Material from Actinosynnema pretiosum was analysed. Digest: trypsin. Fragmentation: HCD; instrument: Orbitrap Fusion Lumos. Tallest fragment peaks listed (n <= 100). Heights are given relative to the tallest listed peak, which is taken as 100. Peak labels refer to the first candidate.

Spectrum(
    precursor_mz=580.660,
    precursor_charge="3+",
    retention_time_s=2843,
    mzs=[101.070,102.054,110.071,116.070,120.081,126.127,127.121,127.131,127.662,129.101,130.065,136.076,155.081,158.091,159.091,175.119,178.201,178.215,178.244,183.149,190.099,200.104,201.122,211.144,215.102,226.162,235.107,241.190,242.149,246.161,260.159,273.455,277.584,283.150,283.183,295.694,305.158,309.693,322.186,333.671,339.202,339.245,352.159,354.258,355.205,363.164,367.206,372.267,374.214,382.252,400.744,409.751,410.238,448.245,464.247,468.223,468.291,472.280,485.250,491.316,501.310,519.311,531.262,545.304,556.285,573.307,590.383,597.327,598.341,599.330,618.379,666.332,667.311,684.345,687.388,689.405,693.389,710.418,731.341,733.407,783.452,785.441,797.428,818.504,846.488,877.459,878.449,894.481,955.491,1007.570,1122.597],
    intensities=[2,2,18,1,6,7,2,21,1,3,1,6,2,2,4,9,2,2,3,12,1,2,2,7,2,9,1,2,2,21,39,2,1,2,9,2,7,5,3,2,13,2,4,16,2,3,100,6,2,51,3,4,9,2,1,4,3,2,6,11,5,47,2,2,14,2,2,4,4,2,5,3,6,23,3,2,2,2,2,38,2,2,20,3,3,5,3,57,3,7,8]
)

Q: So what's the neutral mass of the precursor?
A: Take the m/z, subtract 1.00728, multiply what remains by 3, and you get 1738.958 Da.

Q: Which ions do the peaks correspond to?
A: {"101.070": "imm Q", "110.071": "imm H", "120.081": "imm F", "136.076": "imm Y", "158.091": "y1-NH3", "175.119": "y1", "183.149": "internal IP-CO", "200.104": "internal QA", "211.144": "internal IP", "215.102": "internal VD", "235.107": "internal AY", "242.149": "internal LQ", "260.159": "b5++", "305.158": "y2-NH3", "309.693": "b6++", "322.186": "y2", "339.202": "internal PLQ", "367.206": "b7++", "382.252": "b4", "468.223": "y3-NH3", "472.280": "b9++", "485.250": "y3", "519.311": "b5", "556.285": "y4", "573.307": "internal PLQAY", "590.383": "a6", "618.379": "b6", "667.311": "y5-NH3", "684.345": "y5", "733.407": "b7", "797.428": "y6", "846.488": "b8", "877.459": "y7-NH3", "894.481": "y7", "1007.570": "y8", "1122.597": "y9"}

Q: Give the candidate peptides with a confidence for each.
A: PKGVHVDIPLQAYFR, near certain, 99%

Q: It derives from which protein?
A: Fe-S cluster assembly protein SufB (sufB, A0AA45L5G5), residues 205 to 219.

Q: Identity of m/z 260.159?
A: The peak at m/z 260.159 comes from b5++, that is, the first 5 residues (PKGVH), charge 2+.